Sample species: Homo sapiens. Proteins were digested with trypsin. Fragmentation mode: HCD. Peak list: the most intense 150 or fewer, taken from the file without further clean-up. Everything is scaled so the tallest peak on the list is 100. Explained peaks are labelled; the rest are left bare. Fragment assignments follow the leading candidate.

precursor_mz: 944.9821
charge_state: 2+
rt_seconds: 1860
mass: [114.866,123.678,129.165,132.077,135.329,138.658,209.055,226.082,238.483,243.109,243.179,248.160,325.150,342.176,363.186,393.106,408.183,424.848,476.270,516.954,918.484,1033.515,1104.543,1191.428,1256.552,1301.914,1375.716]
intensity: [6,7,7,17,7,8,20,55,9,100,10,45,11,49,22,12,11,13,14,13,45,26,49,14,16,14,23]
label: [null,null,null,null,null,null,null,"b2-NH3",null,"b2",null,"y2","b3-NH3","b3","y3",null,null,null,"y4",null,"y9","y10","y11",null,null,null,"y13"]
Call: NQVTATK(ac)ADGGTQVIDTK (0.99)
PTMs: acetylation on K7 | Elemental formula: C78H133N23O31 | Precursor mass error: -2.2 ppm | Explained intensity: 71% | Cleavages seen: 9 of 17 | From protein: Dihydrolipoyl dehydrogenase, mitochondrial (DLD, P09622) | Organism: Homo sapiens